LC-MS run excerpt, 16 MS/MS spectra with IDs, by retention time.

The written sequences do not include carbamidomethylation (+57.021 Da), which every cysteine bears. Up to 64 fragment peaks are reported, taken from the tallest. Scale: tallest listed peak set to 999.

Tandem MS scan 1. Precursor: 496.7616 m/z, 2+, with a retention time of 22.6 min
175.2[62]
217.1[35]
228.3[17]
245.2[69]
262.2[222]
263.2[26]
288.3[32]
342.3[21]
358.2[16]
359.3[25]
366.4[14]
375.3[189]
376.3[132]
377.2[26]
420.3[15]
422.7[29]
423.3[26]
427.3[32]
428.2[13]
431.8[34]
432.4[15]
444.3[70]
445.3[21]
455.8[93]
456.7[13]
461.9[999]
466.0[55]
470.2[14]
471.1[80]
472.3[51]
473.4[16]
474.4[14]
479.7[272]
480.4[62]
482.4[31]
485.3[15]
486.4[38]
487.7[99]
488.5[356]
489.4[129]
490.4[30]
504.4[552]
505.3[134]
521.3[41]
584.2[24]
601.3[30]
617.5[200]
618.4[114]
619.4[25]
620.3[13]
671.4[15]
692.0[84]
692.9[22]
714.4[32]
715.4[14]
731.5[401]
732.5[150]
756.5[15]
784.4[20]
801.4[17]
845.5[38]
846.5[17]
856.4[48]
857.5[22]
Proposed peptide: FNNIESIR - 99%
Matched peaks: y1 (175.2), b2-NH3 (245.2), b2 (262.2), y2 (288.3), b3-NH3 (359.3), y3 (375.3), b3 (376.3), b3 13C (377.2), y7²⁺ (423.3), y4-H2O (486.4), parent-H2O²⁺ (487.7), y4 (504.4), y4 13C (505.3), b5-NH3 (601.3), y5 (617.5), b5 (618.4), b5 13C (619.4), y6-NH3 (714.4), y6-NH3 13C (715.4), y6 (731.5), y6 13C (732.5), y7 (845.5), y7 13C (846.5)

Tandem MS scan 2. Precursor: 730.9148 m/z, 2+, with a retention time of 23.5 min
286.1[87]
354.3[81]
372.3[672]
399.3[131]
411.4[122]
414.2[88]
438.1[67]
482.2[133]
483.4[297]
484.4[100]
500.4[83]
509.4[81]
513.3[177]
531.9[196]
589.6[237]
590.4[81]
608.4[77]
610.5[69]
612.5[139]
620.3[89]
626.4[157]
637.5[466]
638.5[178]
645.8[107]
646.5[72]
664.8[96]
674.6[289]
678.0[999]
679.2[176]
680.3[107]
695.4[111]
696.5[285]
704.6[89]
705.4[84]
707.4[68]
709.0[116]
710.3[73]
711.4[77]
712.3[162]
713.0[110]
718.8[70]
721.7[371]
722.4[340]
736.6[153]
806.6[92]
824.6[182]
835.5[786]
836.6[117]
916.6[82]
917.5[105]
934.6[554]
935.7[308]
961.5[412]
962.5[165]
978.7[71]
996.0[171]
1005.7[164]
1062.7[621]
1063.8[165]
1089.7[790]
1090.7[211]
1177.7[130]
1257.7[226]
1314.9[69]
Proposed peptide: IGIDGAVVVHQPAGK - 99%
Matched peaks: y4-H2O (354.3), y4 (372.3), b4 (399.3), y5-NH3 (483.4), y5-NH3 13C (484.4), y5 (500.4), b6-H2O (509.4), y11²⁺ (531.9), y12²⁺ (589.6), b7-H2O (608.4), y6-NH3 (620.3), b7 (626.4), y6 (637.5), y6 13C (638.5), y14²⁺ (674.6), b8-H2O (707.4), parent-H2O²⁺ (721.7), y7 (736.6), b9-H2O (806.6), b9 (824.6), y8 (835.5), y8 13C (836.6), y9-H2O (916.6), y9-NH3 (917.5), y9 (934.6), y9 13C (935.7), b10 (961.5), b10 13C (962.5), y10 (1005.7), y11 (1062.7), y11 13C (1063.8), b11 (1089.7), b11 13C (1090.7), y12 (1177.7), b13 (1257.7), b14 (1314.9)

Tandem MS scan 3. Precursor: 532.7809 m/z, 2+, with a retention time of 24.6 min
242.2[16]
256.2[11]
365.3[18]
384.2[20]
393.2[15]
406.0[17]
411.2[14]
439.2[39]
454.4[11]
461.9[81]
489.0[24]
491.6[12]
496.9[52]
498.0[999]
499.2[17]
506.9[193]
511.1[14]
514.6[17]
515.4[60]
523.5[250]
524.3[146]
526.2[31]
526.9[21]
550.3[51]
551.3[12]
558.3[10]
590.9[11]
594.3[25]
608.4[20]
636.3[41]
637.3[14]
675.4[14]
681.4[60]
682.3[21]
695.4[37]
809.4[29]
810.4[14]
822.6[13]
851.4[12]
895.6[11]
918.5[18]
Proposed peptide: AALQMGGAAFK - 99%
Matched peaks: y9²⁺ (461.9), b5 (515.4), parent-H2O²⁺ (523.5), y6 (550.3), y6 13C (551.3), y7 (681.4), y8 (809.4), y8 13C (810.4)

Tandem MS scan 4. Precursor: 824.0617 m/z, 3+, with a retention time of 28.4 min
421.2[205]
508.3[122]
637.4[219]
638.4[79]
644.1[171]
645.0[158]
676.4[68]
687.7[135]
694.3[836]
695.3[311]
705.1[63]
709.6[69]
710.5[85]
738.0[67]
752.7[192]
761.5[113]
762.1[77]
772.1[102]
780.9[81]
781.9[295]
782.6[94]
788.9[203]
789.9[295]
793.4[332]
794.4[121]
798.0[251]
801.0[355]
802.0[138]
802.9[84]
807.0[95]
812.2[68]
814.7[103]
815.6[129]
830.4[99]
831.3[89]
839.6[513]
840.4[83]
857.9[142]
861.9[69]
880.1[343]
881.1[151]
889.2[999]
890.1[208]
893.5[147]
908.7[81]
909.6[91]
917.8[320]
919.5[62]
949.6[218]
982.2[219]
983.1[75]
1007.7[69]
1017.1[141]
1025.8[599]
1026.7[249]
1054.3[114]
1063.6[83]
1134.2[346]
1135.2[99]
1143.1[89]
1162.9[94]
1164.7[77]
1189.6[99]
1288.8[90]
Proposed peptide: SVDGVSFSVDKGETLGVVGESGCGK - 99%
Matched peaks: y4 (421.2), y5 (508.3), y6 (637.4), y6 13C (638.4), y7-H2O (676.4), y7 (694.3), y7 13C (695.3), b15²⁺ or b8-H2O (761.5), y23³⁺ (762.1), b16²⁺ (789.9), y8 (793.4), y8 13C (794.4), b17-H2O²⁺ (830.4), b17²⁺ (839.6), b18-H2O²⁺ (880.1), b18²⁺ (889.2), b19-H2O²⁺ (908.7), b19²⁺ (917.8), y10 (949.6), b20²⁺ (982.2), b21²⁺ (1025.8), b22²⁺ (1054.3), b23²⁺ (1134.2), b24²⁺ (1162.9)

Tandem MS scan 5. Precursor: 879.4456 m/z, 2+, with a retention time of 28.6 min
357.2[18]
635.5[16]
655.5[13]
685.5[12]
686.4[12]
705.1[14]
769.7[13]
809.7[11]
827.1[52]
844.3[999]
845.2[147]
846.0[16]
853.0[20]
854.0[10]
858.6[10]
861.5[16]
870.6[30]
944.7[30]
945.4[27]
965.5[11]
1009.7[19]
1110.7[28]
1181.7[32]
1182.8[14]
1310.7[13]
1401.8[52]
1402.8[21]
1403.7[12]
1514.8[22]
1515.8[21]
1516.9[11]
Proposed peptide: GYEVQATMGHVIDLPK - 90%
Matched peaks: parent-H2O²⁺ (870.6), y10 (1110.7), y11 (1181.7), y11 13C (1182.8), b13 (1401.8), b13 13C (1402.8), b14 (1514.8), b14 13C (1515.8)

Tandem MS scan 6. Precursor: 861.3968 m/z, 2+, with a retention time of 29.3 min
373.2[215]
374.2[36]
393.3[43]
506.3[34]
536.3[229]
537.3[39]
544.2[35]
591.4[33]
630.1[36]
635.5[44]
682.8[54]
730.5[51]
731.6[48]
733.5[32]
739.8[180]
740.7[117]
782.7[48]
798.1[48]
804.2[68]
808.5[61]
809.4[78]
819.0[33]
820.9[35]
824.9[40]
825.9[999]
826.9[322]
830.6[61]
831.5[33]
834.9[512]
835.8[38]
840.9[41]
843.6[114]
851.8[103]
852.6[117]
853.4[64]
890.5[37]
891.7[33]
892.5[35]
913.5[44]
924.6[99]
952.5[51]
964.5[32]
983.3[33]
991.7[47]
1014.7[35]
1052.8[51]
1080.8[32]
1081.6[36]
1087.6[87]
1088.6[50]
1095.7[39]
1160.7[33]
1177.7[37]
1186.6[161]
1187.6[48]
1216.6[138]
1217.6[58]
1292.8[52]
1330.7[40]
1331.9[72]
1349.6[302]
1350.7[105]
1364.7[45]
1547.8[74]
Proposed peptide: SAYAIEYDCIYPTR - 99%
Matched peaks: y3 (373.2), y3 13C (374.2), b4 (393.3), b5 (506.3), y4 (536.3), y4 13C (537.3), b6 (635.5), y6 (809.4), parent-H2O²⁺ (852.6), b8 (913.5), y7 (924.6), y8 (1087.6), y8 13C (1088.6), b10 (1186.6), b10 13C (1187.6), y9 (1216.6), y9 13C (1217.6), b11 (1349.6), b11 13C (1350.7), b13 (1547.8)

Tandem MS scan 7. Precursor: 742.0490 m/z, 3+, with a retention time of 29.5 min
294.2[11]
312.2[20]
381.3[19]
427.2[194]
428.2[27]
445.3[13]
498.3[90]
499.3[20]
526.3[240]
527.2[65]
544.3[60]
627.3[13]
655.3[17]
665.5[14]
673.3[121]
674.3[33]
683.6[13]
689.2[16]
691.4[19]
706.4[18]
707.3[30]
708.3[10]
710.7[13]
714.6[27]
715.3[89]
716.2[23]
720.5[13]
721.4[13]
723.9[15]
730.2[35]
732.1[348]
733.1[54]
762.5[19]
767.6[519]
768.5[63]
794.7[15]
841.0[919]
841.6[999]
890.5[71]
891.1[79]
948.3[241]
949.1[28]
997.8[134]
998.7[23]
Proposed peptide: ETVDVFAPGSQILSTTSTDKK - 90%
Matched peaks: b3-H2O (312.2), b4-H2O (427.2), b4-H2O 13C (428.2), b5-H2O (526.3), b5-H2O 13C (527.2), b5 (544.3), b6-H2O (673.3), b6-H2O 13C (674.3), y14²⁺ (732.1), y15²⁺ (767.6), y16²⁺ (841.0), y17²⁺ (890.5), y18²⁺ (948.3), y19²⁺ (997.8)

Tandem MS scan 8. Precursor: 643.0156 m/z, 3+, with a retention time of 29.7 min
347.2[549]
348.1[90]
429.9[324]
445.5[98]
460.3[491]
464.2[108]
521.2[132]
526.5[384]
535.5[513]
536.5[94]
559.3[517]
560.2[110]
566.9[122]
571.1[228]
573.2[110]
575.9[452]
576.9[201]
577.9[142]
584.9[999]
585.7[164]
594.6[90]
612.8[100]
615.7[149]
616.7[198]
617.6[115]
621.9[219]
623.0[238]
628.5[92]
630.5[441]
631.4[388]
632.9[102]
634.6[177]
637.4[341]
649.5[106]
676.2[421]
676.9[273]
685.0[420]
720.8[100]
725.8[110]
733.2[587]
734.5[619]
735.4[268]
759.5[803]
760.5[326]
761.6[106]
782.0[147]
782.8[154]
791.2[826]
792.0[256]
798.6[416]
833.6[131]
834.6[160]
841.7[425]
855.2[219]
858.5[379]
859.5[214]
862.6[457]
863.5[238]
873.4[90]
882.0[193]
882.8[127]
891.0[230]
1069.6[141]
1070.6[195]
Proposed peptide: SMTGHLLGGSGAVEAVITVK - 99%
Matched peaks: y3 (347.2), y8²⁺ (429.9), y4 (460.3), b12²⁺ (535.5), y5 (559.3), y5 13C (560.2), b13²⁺ (584.9), y13²⁺ (594.6), y6 (630.5), parent-H2O³⁺ (637.4), b14²⁺ (649.5), b15²⁺ (685.0), b16²⁺ (734.5), y7 (759.5), y7 13C (760.5), b17²⁺ (791.2), b18²⁺ (841.7), y18²⁺ (855.2), y8 (858.5), y8 13C (859.5), b19²⁺ (891.0), b12 (1069.6)

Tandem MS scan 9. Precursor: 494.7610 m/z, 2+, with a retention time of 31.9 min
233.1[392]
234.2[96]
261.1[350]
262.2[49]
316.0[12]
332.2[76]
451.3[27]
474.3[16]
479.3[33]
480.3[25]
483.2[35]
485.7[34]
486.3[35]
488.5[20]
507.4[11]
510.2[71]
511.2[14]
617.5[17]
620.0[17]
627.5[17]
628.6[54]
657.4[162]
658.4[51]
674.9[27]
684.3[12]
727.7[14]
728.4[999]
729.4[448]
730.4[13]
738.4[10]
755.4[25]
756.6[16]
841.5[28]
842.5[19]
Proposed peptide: FLAFFESK - 99%
Matched peaks: a2 (233.1), y2 (234.2), b2 (261.1), b3 (332.2), a4 (451.3), b4 (479.3), y4 (510.2), y4 13C (511.2), y5 (657.4), y5 13C (658.4), y6 (728.4), y6 13C (729.4), b6 (755.4), b6 13C (756.6), y7 (841.5)

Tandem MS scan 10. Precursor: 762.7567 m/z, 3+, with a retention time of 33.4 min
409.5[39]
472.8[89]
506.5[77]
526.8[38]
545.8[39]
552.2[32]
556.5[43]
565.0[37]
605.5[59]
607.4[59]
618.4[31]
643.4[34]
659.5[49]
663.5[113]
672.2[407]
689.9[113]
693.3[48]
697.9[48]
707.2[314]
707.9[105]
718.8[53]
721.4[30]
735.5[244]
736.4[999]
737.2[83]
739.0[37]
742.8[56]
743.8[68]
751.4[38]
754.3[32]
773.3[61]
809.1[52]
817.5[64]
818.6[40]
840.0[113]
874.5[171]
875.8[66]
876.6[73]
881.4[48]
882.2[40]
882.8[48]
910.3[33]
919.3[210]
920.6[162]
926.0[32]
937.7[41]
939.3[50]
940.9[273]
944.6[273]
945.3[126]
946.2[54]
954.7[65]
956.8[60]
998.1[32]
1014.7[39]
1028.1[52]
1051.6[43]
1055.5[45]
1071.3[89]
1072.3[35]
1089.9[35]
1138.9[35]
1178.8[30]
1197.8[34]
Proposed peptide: KGVMTVNITPVGQSGPLAEFIK - 90%
Matched peaks: b9²⁺ (472.8), y5 (607.4), b13²⁺ (663.5), y13²⁺ (672.2), b14²⁺ (707.2), b15²⁺ (735.5), y7 (817.5), y7 13C (818.6), y8 (874.5), b19²⁺ (940.9), b9 (944.6), b12 (1197.8)

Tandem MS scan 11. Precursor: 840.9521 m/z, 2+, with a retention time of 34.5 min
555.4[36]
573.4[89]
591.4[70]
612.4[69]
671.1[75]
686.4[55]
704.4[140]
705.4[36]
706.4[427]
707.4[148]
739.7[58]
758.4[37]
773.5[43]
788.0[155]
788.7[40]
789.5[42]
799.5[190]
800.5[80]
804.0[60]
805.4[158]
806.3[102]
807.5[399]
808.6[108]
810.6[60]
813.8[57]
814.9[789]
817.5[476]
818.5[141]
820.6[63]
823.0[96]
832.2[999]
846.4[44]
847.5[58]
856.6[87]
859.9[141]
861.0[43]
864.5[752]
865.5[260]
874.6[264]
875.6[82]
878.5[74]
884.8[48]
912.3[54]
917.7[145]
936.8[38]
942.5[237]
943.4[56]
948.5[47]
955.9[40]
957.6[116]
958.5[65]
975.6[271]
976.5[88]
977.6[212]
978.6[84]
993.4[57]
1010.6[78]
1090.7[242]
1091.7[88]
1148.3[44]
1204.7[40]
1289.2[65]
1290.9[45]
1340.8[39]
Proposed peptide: DFGATVLIGTPSYALR - 90%
Matched peaks: b6-H2O (573.4), b7-H2O (686.4), b7 (704.4), b7 13C (705.4), y6 (706.4), y6 13C (707.4), b8-H2O (799.5), b8-H2O 13C (800.5), y7 (807.5), y7 13C (808.6), b8 (817.5), b8 13C (818.5), parent-H2O²⁺ (832.2), y8-NH3 (847.5), b9-H2O (856.6), y8 (864.5), y8 13C (865.5), b9 (874.6), b9 13C (875.6), b10-H2O (957.6), b10-H2O 13C (958.5), b10 (975.6), b10 13C (976.5), y9 (977.6), y9 13C (978.6), y10 (1090.7), y10 13C (1091.7), y12 (1290.9)

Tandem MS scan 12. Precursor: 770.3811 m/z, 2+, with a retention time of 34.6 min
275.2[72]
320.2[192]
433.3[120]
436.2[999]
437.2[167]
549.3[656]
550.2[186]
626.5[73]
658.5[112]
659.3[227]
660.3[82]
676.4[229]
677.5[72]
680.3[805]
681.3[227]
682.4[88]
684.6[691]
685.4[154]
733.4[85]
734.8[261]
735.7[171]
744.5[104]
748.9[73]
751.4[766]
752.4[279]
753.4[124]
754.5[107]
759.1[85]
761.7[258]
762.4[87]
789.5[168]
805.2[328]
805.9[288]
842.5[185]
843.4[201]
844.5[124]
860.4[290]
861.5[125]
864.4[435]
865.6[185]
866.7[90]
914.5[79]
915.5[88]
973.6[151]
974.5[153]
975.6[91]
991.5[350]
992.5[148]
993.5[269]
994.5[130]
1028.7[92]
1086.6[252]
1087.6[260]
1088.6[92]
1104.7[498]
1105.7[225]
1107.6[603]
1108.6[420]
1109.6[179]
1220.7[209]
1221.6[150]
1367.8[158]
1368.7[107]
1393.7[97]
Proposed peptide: TAFINELAMLCEK - 99%
Matched peaks: b3 (320.2), b4 (433.3), y3 (436.2), y3 13C (437.2), y4 (549.3), y4 13C (550.2), b6-NH3 (659.3), b6-NH3 13C (660.3), b6 (676.4), b6 13C (677.5), y5 (680.3), y5 13C (681.3), y11²⁺ (684.6), y6-H2O (733.4), y6 (751.4), y6 13C (752.4), b7 (789.5), b8-H2O (842.5), b8-NH3 (843.4), b8-NH3 13C (844.5), b8 (860.4), b8 13C (861.5), y7 (864.4), y7 13C (865.6), b9-H2O (973.6), b9-NH3 (974.5), b9-NH3 13C (975.6), b9 (991.5), b9 13C (992.5), y8 (993.5), y8 13C (994.5), b10-H2O (1086.6), b10-NH3 (1087.6), b10-NH3 13C (1088.6), b10 (1104.7), b10 13C (1105.7), y9 (1107.6), y9 13C (1108.6), y10 (1220.7), y10 13C (1221.6), y11 (1367.8), y11 13C (1368.7), b12 (1393.7)

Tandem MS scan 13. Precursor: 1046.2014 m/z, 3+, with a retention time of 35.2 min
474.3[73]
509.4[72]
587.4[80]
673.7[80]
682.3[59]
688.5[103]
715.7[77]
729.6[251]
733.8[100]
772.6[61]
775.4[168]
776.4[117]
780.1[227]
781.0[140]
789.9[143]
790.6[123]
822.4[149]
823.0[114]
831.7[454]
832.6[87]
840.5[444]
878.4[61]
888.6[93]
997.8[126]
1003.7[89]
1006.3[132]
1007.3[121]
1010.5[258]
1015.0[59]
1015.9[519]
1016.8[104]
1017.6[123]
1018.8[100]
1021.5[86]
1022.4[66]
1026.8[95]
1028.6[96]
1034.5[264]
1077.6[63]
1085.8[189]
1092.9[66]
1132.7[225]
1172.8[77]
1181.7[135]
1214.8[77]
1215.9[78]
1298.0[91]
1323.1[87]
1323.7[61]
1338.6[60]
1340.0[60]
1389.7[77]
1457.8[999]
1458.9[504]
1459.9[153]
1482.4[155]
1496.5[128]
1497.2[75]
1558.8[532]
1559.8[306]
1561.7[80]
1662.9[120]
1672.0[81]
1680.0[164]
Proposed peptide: QTKPAPASEEPVETLTPDLDEISTLDALR - 90%
Matched peaks: y4 (474.3), y5 (587.4), y6 (688.5), y13²⁺ (729.6), b14²⁺ (733.8), y7 (775.4), y14²⁺ (780.1), b15²⁺ (789.9), b16-H2O²⁺ (831.7), b16²⁺ (840.5), y8 (888.6), y9 (1017.6), b10-H2O (1021.5), y10 (1132.7), b22-H2O²⁺ (1172.8), b22²⁺ (1181.7), b26²⁺ (1389.7), y13 (1457.8), y13 13C (1458.9), y14 (1558.8), y14 13C (1559.8), b15-NH3 (1561.7), b16-NH3 (1662.9), y15 (1672.0), b16 (1680.0)

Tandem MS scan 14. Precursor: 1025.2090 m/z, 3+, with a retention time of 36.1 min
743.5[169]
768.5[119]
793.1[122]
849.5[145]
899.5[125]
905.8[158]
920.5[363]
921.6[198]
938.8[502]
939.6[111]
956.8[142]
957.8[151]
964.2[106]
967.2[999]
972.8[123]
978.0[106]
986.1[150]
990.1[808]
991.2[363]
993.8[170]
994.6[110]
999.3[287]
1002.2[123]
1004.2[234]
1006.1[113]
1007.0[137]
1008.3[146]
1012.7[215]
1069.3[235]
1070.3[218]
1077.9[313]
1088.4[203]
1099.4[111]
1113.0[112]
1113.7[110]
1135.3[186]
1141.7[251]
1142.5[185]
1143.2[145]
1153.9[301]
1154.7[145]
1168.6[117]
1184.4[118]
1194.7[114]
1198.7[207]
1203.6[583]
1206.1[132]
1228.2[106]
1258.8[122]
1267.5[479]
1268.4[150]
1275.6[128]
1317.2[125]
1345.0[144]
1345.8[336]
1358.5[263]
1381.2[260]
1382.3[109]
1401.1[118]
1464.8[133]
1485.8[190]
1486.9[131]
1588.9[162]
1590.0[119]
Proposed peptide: ALEAGVQVMIEGPGHVPLNQIATTMQLQK - 99%
Matched peaks: y13²⁺ (743.5), b8 (768.5), y14²⁺ (793.1), y7 (849.5), b9 (899.5), y8 (920.5), y8 13C (921.6), y17²⁺ (938.8), y18²⁺ (967.2), b21²⁺ (1077.9), y20²⁺ (1088.4), b11 (1141.7), b11 13C (1142.5), y21²⁺ (1153.9), b12 (1198.7), y23²⁺ (1267.5), y11 (1275.6), y13 (1485.8), y13 13C (1486.9), b16 (1588.9), b16 13C (1590.0)

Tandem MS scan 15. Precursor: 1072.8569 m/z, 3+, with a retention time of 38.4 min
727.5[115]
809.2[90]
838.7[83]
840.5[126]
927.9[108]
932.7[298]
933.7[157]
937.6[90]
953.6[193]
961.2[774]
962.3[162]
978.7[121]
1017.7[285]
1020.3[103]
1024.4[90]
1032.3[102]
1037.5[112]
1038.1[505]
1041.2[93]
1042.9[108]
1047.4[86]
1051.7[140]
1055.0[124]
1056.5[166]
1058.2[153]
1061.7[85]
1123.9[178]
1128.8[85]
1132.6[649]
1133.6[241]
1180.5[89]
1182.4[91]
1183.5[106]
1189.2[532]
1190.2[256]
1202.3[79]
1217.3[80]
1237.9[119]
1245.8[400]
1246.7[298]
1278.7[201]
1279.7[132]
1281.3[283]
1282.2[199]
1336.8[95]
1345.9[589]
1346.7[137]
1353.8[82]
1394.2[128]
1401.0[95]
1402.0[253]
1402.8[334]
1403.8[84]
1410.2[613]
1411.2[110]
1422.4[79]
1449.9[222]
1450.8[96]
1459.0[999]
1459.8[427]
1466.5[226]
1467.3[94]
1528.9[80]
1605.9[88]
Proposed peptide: DGIIQEALIETIGCSGMTHSAAM[Oxidation]ASEILPGK - 85% or DGIIQEALIETIGCSGM[Oxidation]THSAAMASEILPGK - 15%
Matched peaks, taking the likeliest candidate: y9 (961.2), y9 13C (962.3), y20²⁺ (1017.7), y10 (1032.3), b22²⁺ (1128.8), y22²⁺ (1132.6), b11 (1183.5), y23²⁺ (1189.2), b23²⁺ (1202.3), y24²⁺ (1245.8), y25²⁺ or b25²⁺ (1281.3), y26²⁺ or b26²⁺ (1345.9), b27²⁺ (1402.0), b28²⁺ (1459.0)

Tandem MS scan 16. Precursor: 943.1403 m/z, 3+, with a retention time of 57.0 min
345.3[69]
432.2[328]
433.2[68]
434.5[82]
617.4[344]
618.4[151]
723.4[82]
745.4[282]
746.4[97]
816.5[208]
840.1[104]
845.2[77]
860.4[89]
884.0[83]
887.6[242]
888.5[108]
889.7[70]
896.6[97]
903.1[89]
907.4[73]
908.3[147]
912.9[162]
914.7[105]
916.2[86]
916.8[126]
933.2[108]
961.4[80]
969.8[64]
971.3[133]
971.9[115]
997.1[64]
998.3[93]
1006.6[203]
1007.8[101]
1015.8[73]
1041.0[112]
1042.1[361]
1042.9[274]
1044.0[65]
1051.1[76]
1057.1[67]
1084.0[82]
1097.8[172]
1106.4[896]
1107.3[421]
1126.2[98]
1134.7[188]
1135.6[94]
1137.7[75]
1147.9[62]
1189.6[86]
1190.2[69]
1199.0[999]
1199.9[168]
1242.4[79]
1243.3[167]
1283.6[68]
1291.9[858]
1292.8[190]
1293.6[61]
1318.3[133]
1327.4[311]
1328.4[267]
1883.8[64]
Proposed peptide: AGVKPEDVDEVLMGCVLQAAQGQSVAR - 90%
Matched peaks: y3 (345.3), y4 (432.2), y4 13C (433.2), y6 (617.4), y6 13C (618.4), y14²⁺ (723.4), y7 (745.4), y7 13C (746.4), y8 (816.5), y16²⁺ (845.2), y9 (887.6), y9 13C (888.5), b17²⁺ (907.4), b18²⁺ (971.3), b19²⁺ (1006.6), b20²⁺ (1042.1), y20-H2O²⁺ (1057.1), b21²⁺ (1106.4), b22²⁺ (1134.7), b23-H2O²⁺ (1189.6), b23²⁺ (1199.0), b24²⁺ (1242.4), b25²⁺ (1291.9), b26-H2O²⁺ (1318.3), b26²⁺ (1327.4)

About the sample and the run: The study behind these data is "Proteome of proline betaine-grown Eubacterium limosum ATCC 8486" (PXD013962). The sample was obtained from Eubacterium limosum. Recorded for this sample: strain: ATCC 8486; material: cells; medium: defined medium with 50 mM proline betaine; treatment: growth substrate proline betaine. The digestion used trypsin. The measurements were made on Orbitrap Fusion. Fragments were measured at unit resolution, so match them within 0.5 m/z.